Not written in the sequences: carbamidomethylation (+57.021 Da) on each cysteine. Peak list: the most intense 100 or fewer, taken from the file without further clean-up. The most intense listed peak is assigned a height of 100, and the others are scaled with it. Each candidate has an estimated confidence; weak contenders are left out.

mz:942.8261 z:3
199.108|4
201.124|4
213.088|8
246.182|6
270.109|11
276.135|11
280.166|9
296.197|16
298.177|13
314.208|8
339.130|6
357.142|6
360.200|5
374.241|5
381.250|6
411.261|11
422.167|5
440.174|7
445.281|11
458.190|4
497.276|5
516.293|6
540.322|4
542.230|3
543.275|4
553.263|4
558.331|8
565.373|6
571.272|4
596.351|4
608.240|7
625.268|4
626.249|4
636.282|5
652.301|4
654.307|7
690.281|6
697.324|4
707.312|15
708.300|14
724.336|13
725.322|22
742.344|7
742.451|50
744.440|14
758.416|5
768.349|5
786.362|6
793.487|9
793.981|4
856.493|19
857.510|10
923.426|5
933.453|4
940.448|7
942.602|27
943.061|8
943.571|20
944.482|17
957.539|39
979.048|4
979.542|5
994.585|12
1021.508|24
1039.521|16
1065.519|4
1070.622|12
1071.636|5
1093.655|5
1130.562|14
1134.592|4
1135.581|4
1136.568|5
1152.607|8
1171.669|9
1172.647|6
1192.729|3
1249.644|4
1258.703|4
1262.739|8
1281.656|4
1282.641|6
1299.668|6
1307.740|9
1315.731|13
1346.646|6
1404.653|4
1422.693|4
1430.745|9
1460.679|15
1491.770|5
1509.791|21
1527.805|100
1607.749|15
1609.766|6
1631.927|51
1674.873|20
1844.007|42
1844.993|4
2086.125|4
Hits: {"ANGGNQTVPTVLFPDGSTLTNPSLAQVK": "99%"}
Modified residues: none
Formula: C123H200N34O42
Intensity explained: 53%
Backbone bonds with an ion: 17 of 27
Protein match: Glutaredoxin (SRIMR7_13580, A0ABY3Z0S8)
Protein's organism: Streptomyces rimosus
Order not shown by the fragments: A1-Q6, T7-V8, P9-T10, P22-L24, V27-K28
Peak annotations:
internal PT	199.108
internal TV	201.124
internal PD	213.088
y2	246.182
internal PDG	270.109
internal TVP-H2O	280.166
internal TVL-H2O	296.197
internal TVP	298.177
internal TVL	314.208
internal PDGS	357.142
y3	374.241
internal PTVL	411.261
y4	445.281
internal PDGST	458.190
internal PSLAQ	497.276
b6	542.230
internal PTVLF	558.331
internal PDGSTL	571.272
b7-H2O	625.268
b7-NH3	626.249
b8-H2O	724.336
b8-NH3	725.322
b8	742.344
y7	742.451
y8	856.493
b10-NH3	923.426
b10	940.448
y9	957.539
b11-H2O	1021.508
b11	1039.521
y10	1070.622
b12-H2O	1134.592
b12-NH3	1135.581
b12	1152.607
y11	1171.669
y12	1258.703
b13-H2O	1281.656
b13-NH3	1282.641
b13	1299.668
y13	1315.731
y14	1430.745
y15-H2O	1509.791
y15	1527.805
y16	1674.873

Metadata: The analysed material came from Streptomyces rimosus subsp. rimosus. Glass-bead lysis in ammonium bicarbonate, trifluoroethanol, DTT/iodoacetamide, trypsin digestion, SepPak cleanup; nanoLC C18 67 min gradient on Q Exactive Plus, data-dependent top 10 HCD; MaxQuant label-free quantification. Proteins were proteolysed with trypsin. Charge deconvolution was applied to those fragments whose charge was readable.